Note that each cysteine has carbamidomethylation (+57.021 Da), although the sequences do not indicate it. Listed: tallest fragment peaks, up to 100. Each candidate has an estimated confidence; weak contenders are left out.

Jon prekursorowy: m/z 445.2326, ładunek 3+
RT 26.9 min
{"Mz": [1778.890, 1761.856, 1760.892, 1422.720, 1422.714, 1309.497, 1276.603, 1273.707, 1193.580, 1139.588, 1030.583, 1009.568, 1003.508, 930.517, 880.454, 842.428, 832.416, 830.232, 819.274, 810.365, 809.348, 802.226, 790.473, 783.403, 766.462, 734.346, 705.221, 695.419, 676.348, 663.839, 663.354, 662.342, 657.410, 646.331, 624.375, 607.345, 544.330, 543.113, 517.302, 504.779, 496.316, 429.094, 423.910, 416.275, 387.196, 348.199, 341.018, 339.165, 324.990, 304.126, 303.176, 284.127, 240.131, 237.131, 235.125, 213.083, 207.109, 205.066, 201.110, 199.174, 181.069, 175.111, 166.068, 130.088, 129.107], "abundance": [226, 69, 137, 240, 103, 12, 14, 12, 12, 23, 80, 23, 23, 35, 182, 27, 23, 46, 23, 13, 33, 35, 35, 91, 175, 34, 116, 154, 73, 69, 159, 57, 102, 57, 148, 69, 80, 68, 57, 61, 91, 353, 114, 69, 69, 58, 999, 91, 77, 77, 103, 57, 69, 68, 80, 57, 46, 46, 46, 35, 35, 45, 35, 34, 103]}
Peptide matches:
1. M(+15.99)GVTYAAQVHLK: probable, 90%
Theoretical neutral mass: 1332.6860 Da | Precursor error: -7.5 ppm | Matched intensity: 14% | Cleavages seen: 6 of 11
Explained peaks: 496.32: y4, 624.38: y5, 695.42: y6, 766.46: y7, 1030.58: y9, 205.07: b2, 130.09: y1-NH3, 607.35: y5-NH3

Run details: The protein sample was treated with trypsin for digestion.